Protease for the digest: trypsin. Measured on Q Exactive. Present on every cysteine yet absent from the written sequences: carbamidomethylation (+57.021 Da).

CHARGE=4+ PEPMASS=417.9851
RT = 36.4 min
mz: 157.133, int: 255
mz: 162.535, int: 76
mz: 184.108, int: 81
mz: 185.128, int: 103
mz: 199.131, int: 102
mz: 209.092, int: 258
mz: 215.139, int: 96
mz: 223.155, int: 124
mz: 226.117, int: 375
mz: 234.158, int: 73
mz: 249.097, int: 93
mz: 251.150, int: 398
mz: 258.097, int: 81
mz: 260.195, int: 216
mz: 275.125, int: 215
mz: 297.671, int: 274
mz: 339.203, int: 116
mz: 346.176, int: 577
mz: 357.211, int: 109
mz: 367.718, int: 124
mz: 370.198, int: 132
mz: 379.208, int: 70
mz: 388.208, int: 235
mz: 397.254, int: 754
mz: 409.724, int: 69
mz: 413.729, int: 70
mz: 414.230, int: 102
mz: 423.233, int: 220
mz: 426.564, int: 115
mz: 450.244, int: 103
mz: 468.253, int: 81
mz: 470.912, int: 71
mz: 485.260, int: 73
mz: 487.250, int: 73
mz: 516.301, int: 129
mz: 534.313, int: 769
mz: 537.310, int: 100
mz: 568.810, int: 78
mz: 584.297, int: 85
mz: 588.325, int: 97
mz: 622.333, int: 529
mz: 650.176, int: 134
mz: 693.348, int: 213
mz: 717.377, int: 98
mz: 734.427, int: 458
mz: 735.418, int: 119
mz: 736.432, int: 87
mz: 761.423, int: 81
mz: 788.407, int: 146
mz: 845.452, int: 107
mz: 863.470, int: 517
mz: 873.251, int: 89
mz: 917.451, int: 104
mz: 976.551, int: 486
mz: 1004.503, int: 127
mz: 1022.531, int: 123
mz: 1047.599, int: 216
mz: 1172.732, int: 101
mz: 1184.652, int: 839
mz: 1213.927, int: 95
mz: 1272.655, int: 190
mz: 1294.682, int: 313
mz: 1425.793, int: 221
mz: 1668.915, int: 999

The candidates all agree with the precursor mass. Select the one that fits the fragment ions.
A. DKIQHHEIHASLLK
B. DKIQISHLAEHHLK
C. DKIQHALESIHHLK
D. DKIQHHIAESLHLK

C, peptide DKIQHALESIHHLK.

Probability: 99%
Peak assignments: 157.133 -> int(AL-CO), 185.128 -> int(AL), 199.131 -> y3++, 223.155 -> int(IH-CO), 226.117 -> b2-H2O, 251.150 -> int(IH), 260.195 -> y2, 275.125 -> int(HH), 339.203 -> b3-H2O, 357.211 -> b3, 367.718 -> y6++, 379.208 -> b10+++, 388.208 -> int(IHH), 397.254 -> y3, 413.729 -> precursor-NH3++++, 423.233 -> y7-H2O++, 450.244 -> int(IQHA), 468.253 -> b8++, 516.301 -> y4-H2O, 534.313 -> y4, 622.333 -> b5, 734.427 -> y6, 845.452 -> y7-H2O, 863.470 -> y7, 976.551 -> y8, 1004.503 -> b9-H2O, 1022.531 -> b9, 1047.599 -> y9, 1184.652 -> y10, 1272.655 -> b11, 1294.682 -> y11-H2O, 1425.793 -> y12, 1668.915 -> precursor